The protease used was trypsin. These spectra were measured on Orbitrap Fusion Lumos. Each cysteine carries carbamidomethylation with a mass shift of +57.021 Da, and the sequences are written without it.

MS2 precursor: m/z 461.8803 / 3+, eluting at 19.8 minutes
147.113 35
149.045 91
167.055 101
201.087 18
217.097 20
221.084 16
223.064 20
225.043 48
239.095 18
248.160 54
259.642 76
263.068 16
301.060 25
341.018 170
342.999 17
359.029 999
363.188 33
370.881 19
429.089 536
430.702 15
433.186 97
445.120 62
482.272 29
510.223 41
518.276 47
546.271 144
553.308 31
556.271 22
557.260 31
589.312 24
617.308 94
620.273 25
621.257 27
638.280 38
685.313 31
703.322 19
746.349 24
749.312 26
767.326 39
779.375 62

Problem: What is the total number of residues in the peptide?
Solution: 11 residues.

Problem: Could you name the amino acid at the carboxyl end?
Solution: Lysine, symbol K.

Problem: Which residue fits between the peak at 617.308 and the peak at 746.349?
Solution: Peak-to-peak difference 129.041; matches glutamate (E), residue mass 129.043.

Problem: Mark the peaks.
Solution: 147.113 [y1]; 217.097 [b3 2+]; 248.160 [y2]; 363.188 [y3]; 433.186 [b3]; 482.272 [b4-CH4SO]; 510.223 [y4]; 518.276 [a4]; 546.271 [b4]; 553.308 [b5-CH4SO]; 589.312 [a5]; 617.308 [b5]; 620.273 [y5-H2O]; 621.257 [y5-NH3]; 638.280 [y5]; 703.322 [y6-CH4SO]; 746.349 [b6]; 749.312 [y6-H2O]; 767.326 [y6]

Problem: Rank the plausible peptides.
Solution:
1. M(+15.99)RELAEQM(+15.99)DTK - 0.99

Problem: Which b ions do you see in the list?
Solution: b3, b4, b5 and b6.

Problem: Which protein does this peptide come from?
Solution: Uncharacterized protein (EHI_083620, C4M946), residues 148 to 158.

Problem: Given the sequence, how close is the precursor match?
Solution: The error is +1.5 ppm relative to the theoretical m/z of 461.8796.